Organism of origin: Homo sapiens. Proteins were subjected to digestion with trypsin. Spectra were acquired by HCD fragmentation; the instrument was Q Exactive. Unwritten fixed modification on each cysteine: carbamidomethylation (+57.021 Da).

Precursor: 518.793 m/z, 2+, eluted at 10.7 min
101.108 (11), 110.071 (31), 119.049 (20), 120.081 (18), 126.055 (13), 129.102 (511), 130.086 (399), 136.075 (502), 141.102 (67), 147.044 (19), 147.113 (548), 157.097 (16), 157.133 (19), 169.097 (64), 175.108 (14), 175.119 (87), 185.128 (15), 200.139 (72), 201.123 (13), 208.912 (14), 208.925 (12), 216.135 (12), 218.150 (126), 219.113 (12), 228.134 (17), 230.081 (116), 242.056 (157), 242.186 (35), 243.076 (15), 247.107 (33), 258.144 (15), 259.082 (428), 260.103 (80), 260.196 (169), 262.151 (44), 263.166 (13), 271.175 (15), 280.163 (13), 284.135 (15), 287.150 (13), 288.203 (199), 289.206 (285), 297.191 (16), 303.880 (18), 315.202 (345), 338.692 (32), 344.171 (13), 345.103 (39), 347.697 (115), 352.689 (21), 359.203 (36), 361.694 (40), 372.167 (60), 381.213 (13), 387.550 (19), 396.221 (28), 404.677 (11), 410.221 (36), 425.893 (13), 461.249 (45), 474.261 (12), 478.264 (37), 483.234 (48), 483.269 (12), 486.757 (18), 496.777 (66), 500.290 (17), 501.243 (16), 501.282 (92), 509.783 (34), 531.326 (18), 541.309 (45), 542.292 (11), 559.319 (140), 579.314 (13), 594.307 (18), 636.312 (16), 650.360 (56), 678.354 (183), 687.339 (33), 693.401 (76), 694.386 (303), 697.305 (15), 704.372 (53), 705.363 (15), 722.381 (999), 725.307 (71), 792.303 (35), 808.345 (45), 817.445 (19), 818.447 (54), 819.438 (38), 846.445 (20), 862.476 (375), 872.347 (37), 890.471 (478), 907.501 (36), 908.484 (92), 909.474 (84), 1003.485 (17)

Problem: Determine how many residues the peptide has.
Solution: 9 residues.

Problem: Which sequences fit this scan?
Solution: TTRVTYPAK
Confidence: 0.99
Next best: n/a

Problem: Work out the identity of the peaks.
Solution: 722.381 (b(6)), 147.113 (y(1)), 129.102 (y(1)-H2O), 136.075 (imm(Y)), 890.471 (b(8)), 130.086 (y(1)-NH3), 862.476 (a(8)), 315.202 (y(3)), 694.386 (a(6)), 559.319 (b(5)), 218.150 (y(2)), 200.139 (y(2)-H2O), 141.102 (int PA-CO), 169.097 (int PA), 704.372 (b(6)-H2O), 541.309 (b(5)-H2O), 361.694 (b(6)(2+)), 819.438 (b(7)), 478.264 (y(4)), 359.203 (b(3)), 410.221 (b(7)(2+)), 509.783 (precursor-H2O(2+)), 352.689 (b(6)-H2O(2+)), 531.326 (a(5)), 297.191 (y(3)-H2O), 175.108 (a(2)), 280.163 (b(5)(2+)), 579.314 (y(5)), 201.123 (y(2)-NH3), 101.108 (imm(K)), 542.292 (b(5)-NH3)